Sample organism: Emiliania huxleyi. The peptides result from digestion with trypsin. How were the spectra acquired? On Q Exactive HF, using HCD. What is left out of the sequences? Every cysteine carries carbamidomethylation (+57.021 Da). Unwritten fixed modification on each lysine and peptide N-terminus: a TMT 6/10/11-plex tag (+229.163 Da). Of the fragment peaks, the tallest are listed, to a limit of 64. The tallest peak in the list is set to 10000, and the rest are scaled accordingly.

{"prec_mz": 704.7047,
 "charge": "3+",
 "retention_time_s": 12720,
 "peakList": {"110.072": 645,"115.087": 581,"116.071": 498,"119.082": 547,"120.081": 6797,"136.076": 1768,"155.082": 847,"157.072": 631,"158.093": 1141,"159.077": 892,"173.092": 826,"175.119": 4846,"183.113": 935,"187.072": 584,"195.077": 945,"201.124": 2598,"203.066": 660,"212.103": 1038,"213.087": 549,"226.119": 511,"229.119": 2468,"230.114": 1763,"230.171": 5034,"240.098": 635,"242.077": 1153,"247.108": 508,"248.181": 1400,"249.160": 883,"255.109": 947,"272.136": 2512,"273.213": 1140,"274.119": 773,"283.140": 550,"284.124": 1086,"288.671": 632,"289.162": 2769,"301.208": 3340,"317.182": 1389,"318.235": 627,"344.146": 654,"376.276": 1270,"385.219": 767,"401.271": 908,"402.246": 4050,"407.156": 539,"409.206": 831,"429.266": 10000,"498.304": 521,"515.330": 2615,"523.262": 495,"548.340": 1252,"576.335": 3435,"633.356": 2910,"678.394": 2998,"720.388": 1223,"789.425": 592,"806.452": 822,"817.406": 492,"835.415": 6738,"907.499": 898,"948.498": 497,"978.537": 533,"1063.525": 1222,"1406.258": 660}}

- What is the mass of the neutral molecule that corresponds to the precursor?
  With 1.00728 as the proton mass, (m/z − 1.00728) × 3 = 2111.092 Da.

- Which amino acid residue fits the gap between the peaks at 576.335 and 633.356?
  A residue mass of 57.021, that of glycine (G), matches the observed gap of 57.021.

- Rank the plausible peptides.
  AQFGSDLDAATQYLLNR
P(correct): 99%

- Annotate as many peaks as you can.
  120.08 = immonium F, 136.08 = immonium Y, 155.08 = internal AT-H2O, 158.09 = y1-NH3, 159.08 = internal DA-CO, 173.09 = internal AT, 175.12 = y1, 187.07 = internal DA, 201.12 = internal DL-CO, 203.07 = internal SD, 212.10 = internal TQ-H2O, 229.12 = internal DL, 230.11 = internal TQ, 230.17 = whole tag, 272.14 = y2-NH3, 273.21 = a1, 289.16 = y2, 301.21 = b1, 344.15 = internal DLD, 385.22 = y3-NH3, 401.27 = a2, 402.25 = y3, 407.16 = internal FGSD, 429.27 = b2, 498.30 = y4-NH3, 515.33 = y4, 548.34 = a3, 576.34 = b3, 633.36 = b4, 678.39 = y5, 720.39 = b5, 789.43 = y6-NH3, 806.45 = y6, 817.41 = b6-H2O, 835.42 = b6, 907.50 = y7, 948.50 = b7, 978.54 = y8, 1063.53 = b8

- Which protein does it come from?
  ATP synthase subunit alpha (EMIHUDRAFT_433142, R1D3D2), residues 438 to 454; the same sequence is also encoded elsewhere (other genes: 1).

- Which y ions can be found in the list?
  y1, y2, y3, y4, y5, y6, y7 and y8.

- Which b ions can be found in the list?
  b1, b2, b3, b4, b5, b6, b7 and b8.

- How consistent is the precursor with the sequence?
  Theoretical m/z = 704.7023, thus error = +3.4 ppm.